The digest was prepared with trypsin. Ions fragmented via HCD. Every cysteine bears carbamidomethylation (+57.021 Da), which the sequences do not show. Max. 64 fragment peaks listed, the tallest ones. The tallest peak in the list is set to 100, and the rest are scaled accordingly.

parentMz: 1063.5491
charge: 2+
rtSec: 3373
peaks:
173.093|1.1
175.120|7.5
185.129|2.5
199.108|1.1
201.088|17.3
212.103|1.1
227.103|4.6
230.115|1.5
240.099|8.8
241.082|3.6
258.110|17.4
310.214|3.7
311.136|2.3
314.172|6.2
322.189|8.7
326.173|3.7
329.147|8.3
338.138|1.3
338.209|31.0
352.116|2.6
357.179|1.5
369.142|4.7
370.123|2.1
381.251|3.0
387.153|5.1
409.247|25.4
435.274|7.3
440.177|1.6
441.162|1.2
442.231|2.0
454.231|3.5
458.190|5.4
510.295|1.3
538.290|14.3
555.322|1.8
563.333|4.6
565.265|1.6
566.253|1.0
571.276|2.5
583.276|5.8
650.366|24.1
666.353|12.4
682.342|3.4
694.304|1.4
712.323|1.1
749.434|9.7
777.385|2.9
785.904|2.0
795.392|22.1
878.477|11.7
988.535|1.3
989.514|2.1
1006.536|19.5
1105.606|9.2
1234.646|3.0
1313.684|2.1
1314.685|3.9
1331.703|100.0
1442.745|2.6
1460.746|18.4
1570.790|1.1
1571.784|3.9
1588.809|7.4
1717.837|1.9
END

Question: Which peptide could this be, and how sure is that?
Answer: [Gln->pyro-Glu]-QLLAEQEPEVQEVSQLFR
Estimated confidence: 99%

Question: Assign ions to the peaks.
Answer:
| m/z | ion |
|---|---|
| 175.120 | y1 |
| 322.189 | y2 |
| 435.274 | y3 |
| 563.333 | y4 |
| 650.366 | y5 |
| 749.434 | y6 |
| 878.477 | y7 |
| 1006.536 | y8 |
| 1105.606 | y9 |
| 1234.646 | y10 |
| 1331.703 | y11 |
| 1460.746 | y12 |
| 1588.809 | y13 |
| 1717.837 | y14 |
| 338.209 | b3 |
| 409.247 | b4 |
| 538.290 | b5 |
| 666.353 | b6 |
| 795.392 | b7 |
| 988.535 | y8-H2O |
| 989.514 | y8-NH3 |
| 1313.684 | y11-H2O |
| 1314.685 | y11-NH3 |
| 1442.745 | y12-H2O |
| 1570.790 | y13-H2O |
| 1571.784 | y13-NH3 |
| 785.904 | y13-H2O++ |
| 777.385 | b7-H2O |
| 310.214 | a3 |
| 381.251 | a4 |
| 510.295 | a5 |
| 173.093 | internal AE-CO |
| 185.129 | internal LA |
| 199.108 | internal EP-CO |
| 201.088 | internal AE |
| 227.103 | internal EP |
| 230.115 | internal EQ-CO |
| 240.099 | internal EQ-H2O |
| 258.110 | internal EQ |
| 311.136 | internal AEQ-H2O |
| 314.172 | internal LAE |
| 326.173 | internal PEV |
| 329.147 | internal AEQ |
| 357.179 | internal EVQ |
| 369.142 | internal EQE-H2O |
| 387.153 | internal EQE |
| 442.231 | internal LAEQ |
| 454.231 | internal PEVQ |
| 458.190 | internal AEQE |
| 583.276 | internal PEVQE |
| 682.342 | internal PEVQEV |

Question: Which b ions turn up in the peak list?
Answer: b3, b4, b5, b6 and b7.